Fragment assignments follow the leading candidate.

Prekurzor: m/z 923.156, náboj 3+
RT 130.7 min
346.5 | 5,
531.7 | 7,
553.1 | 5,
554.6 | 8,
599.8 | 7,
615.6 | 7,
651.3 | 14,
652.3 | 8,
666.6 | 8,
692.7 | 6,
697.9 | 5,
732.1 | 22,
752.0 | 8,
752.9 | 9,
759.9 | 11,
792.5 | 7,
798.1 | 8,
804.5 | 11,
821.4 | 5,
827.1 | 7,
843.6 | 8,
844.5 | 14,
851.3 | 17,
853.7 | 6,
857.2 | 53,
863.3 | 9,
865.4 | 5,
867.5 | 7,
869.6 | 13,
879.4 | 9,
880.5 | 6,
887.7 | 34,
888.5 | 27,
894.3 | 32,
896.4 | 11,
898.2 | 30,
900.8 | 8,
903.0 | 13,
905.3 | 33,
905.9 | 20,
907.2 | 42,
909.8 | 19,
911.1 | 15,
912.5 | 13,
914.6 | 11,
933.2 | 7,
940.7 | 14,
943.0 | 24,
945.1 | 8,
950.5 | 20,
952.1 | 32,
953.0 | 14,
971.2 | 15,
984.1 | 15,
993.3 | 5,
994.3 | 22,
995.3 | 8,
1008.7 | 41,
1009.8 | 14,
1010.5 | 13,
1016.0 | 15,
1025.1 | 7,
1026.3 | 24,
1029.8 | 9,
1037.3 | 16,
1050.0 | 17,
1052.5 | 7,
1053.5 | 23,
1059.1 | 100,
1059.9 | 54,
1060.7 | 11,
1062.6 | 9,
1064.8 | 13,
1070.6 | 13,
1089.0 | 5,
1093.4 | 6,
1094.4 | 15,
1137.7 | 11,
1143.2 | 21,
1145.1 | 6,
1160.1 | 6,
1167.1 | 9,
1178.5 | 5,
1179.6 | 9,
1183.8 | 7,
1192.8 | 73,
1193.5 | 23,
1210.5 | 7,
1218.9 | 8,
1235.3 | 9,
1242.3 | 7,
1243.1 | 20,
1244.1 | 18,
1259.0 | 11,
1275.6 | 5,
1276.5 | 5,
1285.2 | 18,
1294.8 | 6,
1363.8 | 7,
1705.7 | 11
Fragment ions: none made
Top hit: no peptide assigned
Precursor neutral mass: 2766.446 Da

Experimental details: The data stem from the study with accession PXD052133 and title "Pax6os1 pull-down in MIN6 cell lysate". The sample material stems from Mus musculus. RNA pull-down to identify proteins binding the lncRNA Pax6os1 in the mouse insulinoma beta cell line MIN6. In vitro transcribed aptamer-tagged Pax6os1 or a control Slc16a1 3' UTR RNA was incubated with heavy or light SILAC-labelled MIN6 lysates respectively, and the eluates were mixed and analysed in two replicate sets. Conditions of this sample: strain: MIN6; material: cell lysate; treatment: RNA pull-down; bait: Pax6os1 (heavy) mixed with Slc16a1 3' UTR control (light). Proteins were cut into peptides with trypsin. Which instrument and fragmentation? Orbitrap Fusion and CID. Low-resolution MS/MS; allow 0.5 m/z on fragment masses.